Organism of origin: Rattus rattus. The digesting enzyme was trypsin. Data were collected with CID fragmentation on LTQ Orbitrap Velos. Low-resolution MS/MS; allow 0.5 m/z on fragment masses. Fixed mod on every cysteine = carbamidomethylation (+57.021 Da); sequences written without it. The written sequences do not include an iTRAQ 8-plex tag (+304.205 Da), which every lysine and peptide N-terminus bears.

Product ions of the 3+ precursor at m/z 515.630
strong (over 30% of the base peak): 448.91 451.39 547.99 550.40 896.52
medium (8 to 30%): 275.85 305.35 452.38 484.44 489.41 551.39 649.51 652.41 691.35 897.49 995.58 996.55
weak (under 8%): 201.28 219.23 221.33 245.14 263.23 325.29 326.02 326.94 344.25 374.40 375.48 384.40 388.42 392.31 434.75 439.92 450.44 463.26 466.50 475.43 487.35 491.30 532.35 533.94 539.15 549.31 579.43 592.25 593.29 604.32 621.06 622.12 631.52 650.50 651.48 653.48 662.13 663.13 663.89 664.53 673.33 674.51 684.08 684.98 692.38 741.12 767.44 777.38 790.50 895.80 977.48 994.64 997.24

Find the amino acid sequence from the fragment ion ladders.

Taking the precursor at m/z 515.630 with its charge of 3+, we get a neutral mass of 1543.868 Da.

y-ion series, C-terminus onward, starting at 19.018 (water plus a proton):
y1 451.39: +432.37 = K(+304.21)
y2 550.40: +99.01 = V
y3 649.51: +99.11 = V
From the end of the y ladder to the whole peptide (MH+): 895.37 = a gap that this step does not resolve

Take a proton (1.007) as the start and read the b series from the N-terminus:
b1 392.31: +391.30 = S with the terminal +304.21
b3 652.41: +260.10 = tentatively E + M, or F + L/I, or L/I + M(+15.99), or P + Y, order unknown
b4 767.44: +115.03 = D
b5 896.52: +129.08 = E
b6 995.58: +99.06 = V
Going from the last b ion to the whole peptide (MH+ minus water): 531.28 = tentatively K(+304.21) + V, order unknown

Reading, N- to C-terminus: S{260.10}DEVVK (unresolved stretches are given as masses).

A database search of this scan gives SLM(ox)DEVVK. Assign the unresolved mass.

260.10 = LM(ox) (calculated 260.119)
Calculated mass 1543.874 Da; observed 1543.868 Da.

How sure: 0.99
Fragment ions: {"y2^2": 275.85, "y3^2": 325.29, "b4^2": 384.40, "b1": 392.31, "b5-18^2": 439.92, "b5^2": 448.91, "y1": 451.39, "y1 isotope": 452.38, "b2-18": 487.35, "b6-18^2": 489.41, "b7^2": 547.99, "y2": 550.40, "y2 isotope": 551.39, "y3": 649.51, "y3 isotope": 650.50, "b3": 652.41, "b3 isotope": 653.48, "b4": 767.44, "b5": 896.52, "b5 isotope": 897.49, "b6": 995.58, "b6 isotope": 996.55}